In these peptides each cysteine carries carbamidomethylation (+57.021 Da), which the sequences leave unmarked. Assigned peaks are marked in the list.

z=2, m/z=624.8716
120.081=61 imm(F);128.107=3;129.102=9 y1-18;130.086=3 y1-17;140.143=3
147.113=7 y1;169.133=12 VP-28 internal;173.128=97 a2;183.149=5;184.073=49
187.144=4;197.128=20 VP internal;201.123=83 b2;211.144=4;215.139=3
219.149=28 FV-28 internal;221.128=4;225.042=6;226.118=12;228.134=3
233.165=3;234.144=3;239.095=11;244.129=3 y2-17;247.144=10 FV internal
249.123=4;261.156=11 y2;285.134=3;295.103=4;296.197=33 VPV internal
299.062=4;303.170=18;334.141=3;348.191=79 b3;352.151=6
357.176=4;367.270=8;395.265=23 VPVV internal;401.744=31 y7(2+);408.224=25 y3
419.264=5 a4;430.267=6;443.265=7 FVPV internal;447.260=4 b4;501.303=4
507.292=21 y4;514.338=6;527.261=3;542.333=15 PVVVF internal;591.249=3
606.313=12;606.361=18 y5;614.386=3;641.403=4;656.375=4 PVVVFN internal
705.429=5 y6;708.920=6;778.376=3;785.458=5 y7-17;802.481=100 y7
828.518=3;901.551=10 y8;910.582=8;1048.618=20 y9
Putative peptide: SIFVPVVVFNK
Confidence: almost certain
Molecular formula: C62H97N13O14; Mass error: +0.7 ppm; Matched intensity: 77%; Backbone bonds with an ion: 9 of 10; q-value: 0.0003; Source protein: SNAP-25 (Synaptosome-associated protein) component of SNARE complex (A0A0F7SIM4); Organism: Phaffia rhodozyma; Precursor neutral mass: 1247.729 Da; Stretches of unproven order: S1-I2

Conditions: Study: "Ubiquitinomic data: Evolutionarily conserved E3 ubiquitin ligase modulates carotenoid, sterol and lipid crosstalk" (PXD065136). The sample derives from Phaffia rhodozyma. Proteins were extracted from 12 h cultures in urea buffer, alkylated with iodoacetamide, digested with trypsin and desalted on C18. K-ε-GG peptides were enriched by antibody. Analysis used nanoLC C18 on a Q Exactive HF-X in positive mode, DDA top20 with HCD. Sample conditions: strain: CBS 6938; material: cells; time: 12 h culture; extract: K-ε-GG ubiquitin remnant peptide enrichment. The digestion used trypsin. Which instrument and fragmentation? Q Exactive HF-X and HCD.